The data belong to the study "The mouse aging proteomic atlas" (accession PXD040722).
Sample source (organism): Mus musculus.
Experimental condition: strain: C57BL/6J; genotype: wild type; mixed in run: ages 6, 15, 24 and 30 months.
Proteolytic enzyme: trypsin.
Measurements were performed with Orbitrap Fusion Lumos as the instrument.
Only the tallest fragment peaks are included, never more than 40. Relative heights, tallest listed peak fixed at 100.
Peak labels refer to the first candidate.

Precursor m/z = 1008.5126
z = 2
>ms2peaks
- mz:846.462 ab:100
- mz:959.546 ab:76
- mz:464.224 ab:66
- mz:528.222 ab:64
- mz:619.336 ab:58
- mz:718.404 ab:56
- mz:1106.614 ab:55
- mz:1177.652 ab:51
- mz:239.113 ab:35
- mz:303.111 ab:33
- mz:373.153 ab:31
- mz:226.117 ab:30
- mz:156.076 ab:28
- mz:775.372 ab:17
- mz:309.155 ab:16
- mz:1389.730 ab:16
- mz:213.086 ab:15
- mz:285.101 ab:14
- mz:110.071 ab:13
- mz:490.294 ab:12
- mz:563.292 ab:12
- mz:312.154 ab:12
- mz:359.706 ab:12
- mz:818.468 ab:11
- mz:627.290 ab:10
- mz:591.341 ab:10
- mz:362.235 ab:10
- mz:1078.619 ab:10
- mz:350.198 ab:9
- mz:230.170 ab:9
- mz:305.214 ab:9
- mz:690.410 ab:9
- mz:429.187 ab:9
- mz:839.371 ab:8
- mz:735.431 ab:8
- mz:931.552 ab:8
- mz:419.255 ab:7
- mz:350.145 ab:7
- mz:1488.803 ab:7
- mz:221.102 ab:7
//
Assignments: y1 +H at 156.076, y2 +M[+15.9949] at 303.111, y4 +PQ at 528.222, y5 +V at 627.290, y7 +PD at 839.371, b1 +[+304.2071]-G at 362.235, b2 +G at 419.255, b3 +A at 490.294, b4 +E at 619.336, b5 +V at 718.404, b6 +Q at 846.462, b7 +I at 959.546, b8 +F at 1106.614, b9 +A at 1177.652, b11 +PD at 1389.730, b12 +V at 1488.803, y2-CH4SO at 239.113, y2-H2O at 285.101, y4-CH4SO at 464.224, y5-CH4SO at 563.292, y7-CH4SO at 775.372, a4 at 591.341, a5 at 690.410, a6 at 818.468, a7 at 931.552, a8 at 1078.619, int(PD) at 213.086, int(PQ) at 226.117, int(PDV) at 312.154, int(PQM[+15.9949]) at 373.153, imm H at 110.071, tag ion at 305.214
Putative peptide: [+304.2071]-GGAEVQIFAPDVPQM[+15.9949]H
P(correct): 99%
Mods: a TMTpro tag on the N-terminus and oxidation on M15 | Mass error: -0.0 ppm | Intensity explained: 92% | Observed mass: 2015.011 Da | Cleavage: one end was not made by the enzyme | Order not shown by the fragments: P10-D11, P13-Q14